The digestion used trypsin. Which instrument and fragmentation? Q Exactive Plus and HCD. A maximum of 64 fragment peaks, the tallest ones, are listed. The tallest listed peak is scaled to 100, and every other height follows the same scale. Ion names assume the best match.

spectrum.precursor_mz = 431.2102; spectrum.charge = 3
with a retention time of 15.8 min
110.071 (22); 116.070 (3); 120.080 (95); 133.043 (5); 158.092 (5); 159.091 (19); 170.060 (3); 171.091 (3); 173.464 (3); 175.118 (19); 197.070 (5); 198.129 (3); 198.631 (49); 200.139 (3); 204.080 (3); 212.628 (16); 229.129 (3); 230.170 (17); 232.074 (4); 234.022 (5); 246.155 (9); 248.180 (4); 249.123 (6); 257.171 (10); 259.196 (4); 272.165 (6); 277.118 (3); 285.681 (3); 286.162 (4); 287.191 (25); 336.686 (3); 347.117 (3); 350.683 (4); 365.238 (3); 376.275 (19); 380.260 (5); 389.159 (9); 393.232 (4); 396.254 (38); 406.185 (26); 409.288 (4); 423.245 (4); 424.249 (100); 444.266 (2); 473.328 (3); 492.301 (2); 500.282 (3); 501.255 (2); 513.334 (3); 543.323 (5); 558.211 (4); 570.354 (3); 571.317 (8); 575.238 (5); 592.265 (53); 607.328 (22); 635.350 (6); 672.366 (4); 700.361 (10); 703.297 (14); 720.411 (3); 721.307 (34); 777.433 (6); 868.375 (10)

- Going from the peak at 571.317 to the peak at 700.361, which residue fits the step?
  Subtraction gives 129.044, which matches the residue mass of glutamate (E) (129.043).

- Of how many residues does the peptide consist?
  Length: 8 residues.

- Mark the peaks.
  110.071 Imm-H, 120.080 Imm-F, 133.043 Imm-C(cam), 158.092 y1-17, 159.091 Imm-W, 175.118 y1, 204.080 int(C(+57.02)A-28), 212.628 b2^2, 229.129 y2-17, 230.170 intact tag, 232.074 int(C(+57.02)A), 246.155 y2, 249.123 int(FE-28), 259.196 a1, 277.118 int(FE), 286.162 b3^2, 287.191 b1, 347.117 int(WC(+57.02)), 350.683 b4^2, 389.159 y3-17, 396.254 a2, 406.185 y3, 424.249 b2, 543.323 a3, 571.317 b3, 575.238 y4-17, 592.265 y4, 672.366 a4, 700.361 b4, 703.297 y5-18, 721.307 y5, 868.375 y6

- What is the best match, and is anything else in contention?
  (+229.16)-GHFEWC(+57.02)AR
Probability: 0.99

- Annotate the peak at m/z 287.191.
  That's b1 at m/z 287.191, in other words the first residue (G), charge 1+.

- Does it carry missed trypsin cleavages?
  It has none.